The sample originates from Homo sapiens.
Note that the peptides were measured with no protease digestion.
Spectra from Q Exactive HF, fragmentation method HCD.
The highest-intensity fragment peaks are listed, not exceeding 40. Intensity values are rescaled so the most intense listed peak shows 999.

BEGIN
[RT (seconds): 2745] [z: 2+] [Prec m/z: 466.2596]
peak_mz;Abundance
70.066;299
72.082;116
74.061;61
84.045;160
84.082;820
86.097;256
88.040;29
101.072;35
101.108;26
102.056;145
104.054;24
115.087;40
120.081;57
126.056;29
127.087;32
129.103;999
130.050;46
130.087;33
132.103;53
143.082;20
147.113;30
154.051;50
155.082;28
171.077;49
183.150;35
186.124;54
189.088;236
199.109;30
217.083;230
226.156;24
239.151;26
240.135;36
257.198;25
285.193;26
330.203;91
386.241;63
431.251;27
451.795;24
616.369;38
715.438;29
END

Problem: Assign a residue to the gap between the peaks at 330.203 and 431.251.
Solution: Taking the difference yields 101.048, in agreement with threonine (T), residue mass 101.048.

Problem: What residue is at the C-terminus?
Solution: Leucine or isoleucine (L/I)

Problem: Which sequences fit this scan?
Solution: SEVGKTPTL
Estimated probability: 0.99

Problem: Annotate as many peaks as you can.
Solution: 70.066 = imm. P; 72.082 = imm. V; 74.061 = imm. T; 84.045 = imm. E-H2O; 84.082 = imm. K-NH3; 86.097 = imm. L/I; 101.108 = imm. K; 102.056 = imm. E; 132.103 = y1; 189.088 = a2; 217.083 = b2; 285.193 = internal VGK; 330.203 = y3; 386.241 = internal VGKT; 431.251 = y4; 616.369 = y6; 715.438 = y7

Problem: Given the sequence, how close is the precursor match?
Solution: By calculation the m/z is 466.2584, which means an error of +2.6 ppm.

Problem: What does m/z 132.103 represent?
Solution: mz=132.103; ion=y1; description=the last residue (L), charge 1+

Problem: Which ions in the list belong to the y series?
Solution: y1, y3, y4, y6 and y7.

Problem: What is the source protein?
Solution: Cysteine/serine-rich nuclear protein 2 (CSRNP2, Q9H175), residues 473 to 481.